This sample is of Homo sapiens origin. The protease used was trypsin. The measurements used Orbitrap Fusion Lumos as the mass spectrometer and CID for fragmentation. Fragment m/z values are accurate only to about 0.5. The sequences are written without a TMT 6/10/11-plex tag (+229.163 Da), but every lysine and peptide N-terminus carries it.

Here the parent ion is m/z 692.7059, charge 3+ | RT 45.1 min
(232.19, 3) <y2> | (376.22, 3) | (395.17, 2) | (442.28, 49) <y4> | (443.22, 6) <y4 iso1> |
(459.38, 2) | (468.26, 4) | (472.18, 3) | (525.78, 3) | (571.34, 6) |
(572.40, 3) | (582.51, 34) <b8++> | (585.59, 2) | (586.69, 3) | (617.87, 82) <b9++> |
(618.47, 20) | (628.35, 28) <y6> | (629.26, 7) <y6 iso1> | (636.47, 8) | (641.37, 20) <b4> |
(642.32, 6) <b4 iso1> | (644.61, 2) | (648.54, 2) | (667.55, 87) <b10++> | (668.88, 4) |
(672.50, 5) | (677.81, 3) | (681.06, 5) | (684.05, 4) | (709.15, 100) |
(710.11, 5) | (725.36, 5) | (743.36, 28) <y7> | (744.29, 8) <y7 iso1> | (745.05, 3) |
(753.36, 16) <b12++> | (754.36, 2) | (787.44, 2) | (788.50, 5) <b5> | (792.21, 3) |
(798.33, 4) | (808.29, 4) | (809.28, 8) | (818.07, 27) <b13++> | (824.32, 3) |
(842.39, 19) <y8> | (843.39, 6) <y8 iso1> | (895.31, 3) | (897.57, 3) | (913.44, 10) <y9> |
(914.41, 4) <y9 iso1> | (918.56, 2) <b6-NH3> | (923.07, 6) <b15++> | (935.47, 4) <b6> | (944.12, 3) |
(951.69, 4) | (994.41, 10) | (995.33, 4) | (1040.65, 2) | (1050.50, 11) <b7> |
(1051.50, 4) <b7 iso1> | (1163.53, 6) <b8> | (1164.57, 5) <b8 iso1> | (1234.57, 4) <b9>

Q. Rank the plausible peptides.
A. {"NPTVFFDIAVDGEPLGR": "confident"}

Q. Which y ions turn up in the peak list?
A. y2, y4, y6, y7, y8 and y9.

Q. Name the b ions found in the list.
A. b4, b5, b6, b7, b8, b9, b10, b12, b13 and b15.